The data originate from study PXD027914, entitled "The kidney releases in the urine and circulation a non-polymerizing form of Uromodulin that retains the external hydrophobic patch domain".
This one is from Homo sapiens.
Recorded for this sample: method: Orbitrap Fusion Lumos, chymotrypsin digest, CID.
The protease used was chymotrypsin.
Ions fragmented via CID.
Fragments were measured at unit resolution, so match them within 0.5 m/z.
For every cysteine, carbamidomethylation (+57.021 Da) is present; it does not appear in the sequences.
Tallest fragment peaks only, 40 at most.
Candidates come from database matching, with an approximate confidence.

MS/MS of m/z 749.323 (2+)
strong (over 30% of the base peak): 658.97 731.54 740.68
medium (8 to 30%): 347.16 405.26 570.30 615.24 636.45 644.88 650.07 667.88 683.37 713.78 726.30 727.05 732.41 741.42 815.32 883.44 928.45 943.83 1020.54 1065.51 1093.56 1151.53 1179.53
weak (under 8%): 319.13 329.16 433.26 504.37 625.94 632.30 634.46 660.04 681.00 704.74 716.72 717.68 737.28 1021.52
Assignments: 329.16 (b3-H2O), 347.16 (b3), 433.26 (y3), 570.30 (y4), 615.24 (b5), 625.94 (y10^2), 658.97 (b11^2), 683.37 (y5), 726.30 (b6-H2O), 737.28 (y6-NH3), 740.68 (precursor-H2O^2), 815.32 (b7), 883.44 (y7), 928.45 (b8), 1020.54 (y8), 1021.52 (y8 isotope), 1065.51 (b9), 1151.53 (y9), 1179.53 (b10)
Rank 1: CSVMHEALHNHY
ID confidence: 99%
Other candidates: n/a
Modifications: only the fixed ones; Chemical formula: C63H92N20O19S2; Theoretical neutral mass: 1496.6289 Da; Explained intensity: 55%; Cleavages seen: 9 of 11; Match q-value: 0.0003; Specificity: one end was not made by the enzyme; Stretches of unproven order: C1-S2, E6-A7